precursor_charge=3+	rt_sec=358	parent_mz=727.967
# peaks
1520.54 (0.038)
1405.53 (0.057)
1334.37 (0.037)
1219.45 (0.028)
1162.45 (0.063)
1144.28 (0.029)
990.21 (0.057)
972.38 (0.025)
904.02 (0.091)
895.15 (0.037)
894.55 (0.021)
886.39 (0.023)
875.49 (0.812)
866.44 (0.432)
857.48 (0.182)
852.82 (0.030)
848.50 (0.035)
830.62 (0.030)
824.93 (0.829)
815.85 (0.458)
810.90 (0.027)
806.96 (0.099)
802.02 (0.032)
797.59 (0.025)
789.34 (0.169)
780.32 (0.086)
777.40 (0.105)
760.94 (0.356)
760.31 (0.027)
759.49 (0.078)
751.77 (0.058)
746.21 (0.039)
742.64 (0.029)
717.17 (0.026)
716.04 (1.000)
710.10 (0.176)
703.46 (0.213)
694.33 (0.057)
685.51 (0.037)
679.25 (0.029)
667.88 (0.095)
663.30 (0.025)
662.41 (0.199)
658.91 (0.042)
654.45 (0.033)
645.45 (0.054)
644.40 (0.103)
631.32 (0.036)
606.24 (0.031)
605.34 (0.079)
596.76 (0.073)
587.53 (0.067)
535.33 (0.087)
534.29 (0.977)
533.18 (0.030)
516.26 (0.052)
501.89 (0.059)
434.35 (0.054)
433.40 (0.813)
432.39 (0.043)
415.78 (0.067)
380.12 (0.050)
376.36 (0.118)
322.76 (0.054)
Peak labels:
* 376.36 = y1 +K[+229.1629]
* 433.40 = y2 +G
* 534.29 = y3 +T
* 605.34 = y4 +A
* 662.41 = y5 +G
* 777.40 = y6 +D
* 848.50 = y7 +A
* 596.76 = y11++
* 654.45 = y12++ +D
* 631.32 = b5
* 746.21 = b6 +D
* 990.21 = b8 +ED
* 1162.45 = b10 +GD
* 1219.45 = b11 +G
* 1334.37 = b12 +D
* 667.88 = b12++
* 1405.53 = b13 +A
* 703.46 = b13++
* 1520.54 = b14 +D
* 760.94 = b14++
* 789.34 = b15++ +G
* 824.93 = b16++ +A
* 904.02 = b18++ +TG
* 644.40 = y5-H2O
* 759.49 = y6-H2O
* 710.10 = y13-H2O++
* 857.48 = b7-H2O
* 972.38 = b8-H2O
* 780.32 = b15-H2O++
* 815.85 = b16-H2O++
* 866.44 = b17-H2O++
* 875.49 = b17++ or b7
* 434.35 = y2 M+1
* 535.33 = y3 M+1
* 606.24 = y4 M+1
* 645.45 = y5-H2O M+1
* 663.30 = y5 M+1
* 760.31 = y6-H2O M+1
Ranked matches:
- ERDDDDEDGDGDADGATGK[+229.1629] (prob. 0.99)
Modifications: a TMT 6/10/11-plex tag on K19
Calculated monoisotopic mass: 2180.8781 Da
Intensity explained: 78%
Backbone bonds with an ion: 13 of 18
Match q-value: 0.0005
Taxon: Mus musculus
Neutral mass: 2180.879 Da
Residues the ladder does not order: E1-D5, G9-D10

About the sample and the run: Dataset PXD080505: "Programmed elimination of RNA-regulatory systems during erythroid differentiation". Organisms in this study: Homo sapiens and Mus musculus. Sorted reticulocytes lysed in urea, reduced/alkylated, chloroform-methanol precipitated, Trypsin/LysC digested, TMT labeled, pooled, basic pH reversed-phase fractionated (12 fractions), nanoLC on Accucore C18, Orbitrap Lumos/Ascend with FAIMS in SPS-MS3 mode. The sample: material: sorted blood reticulocytes; method: TMT multiplexed, SPS-MS3 with FAIMS; fraction: BPRP fraction 01. The protein sample was treated with trypsin for digestion. The experiment used CID for fragmentation. Low-resolution MS/MS; allow 0.5 m/z on fragment masses.